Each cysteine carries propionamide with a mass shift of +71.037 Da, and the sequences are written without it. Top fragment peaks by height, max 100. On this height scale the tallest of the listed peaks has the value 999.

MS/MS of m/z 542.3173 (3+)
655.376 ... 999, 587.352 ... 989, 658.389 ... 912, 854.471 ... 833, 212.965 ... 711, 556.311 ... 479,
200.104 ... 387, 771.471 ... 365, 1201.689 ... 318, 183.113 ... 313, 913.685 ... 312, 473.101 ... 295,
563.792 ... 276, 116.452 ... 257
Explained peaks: 587.352 y6+; 658.389 y7+; 771.471 y8+; 556.311 b6+; 655.376 b7+; 854.471 b9+; 200.104 internal-AQ
Plausible peptides:
#1 KGDALAVAQLAGIQAAK | highly likely
Mods: none
Theoretical neutral mass: 1623.9308 Da
Share of listed intensity explained: 67%
Cleavages seen: 5 of 16
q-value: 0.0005
Neutral mass: 1623.930 Da
Order not fixed by the main ion series: K1-A6, A8-Q9, G12-K17

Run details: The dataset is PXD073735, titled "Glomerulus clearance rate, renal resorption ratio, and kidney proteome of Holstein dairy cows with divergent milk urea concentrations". Sample organism: Bos taurus. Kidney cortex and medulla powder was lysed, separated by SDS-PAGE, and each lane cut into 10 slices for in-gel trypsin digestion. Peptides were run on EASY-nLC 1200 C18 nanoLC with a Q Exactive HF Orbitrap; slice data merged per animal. The sample: strain: German Holstein; material: kidney cortex and medulla; medium: total mixed ration, 15% crude protein. Proteins were proteolysed with trypsin. Instrument for these spectra: Q Exactive HF.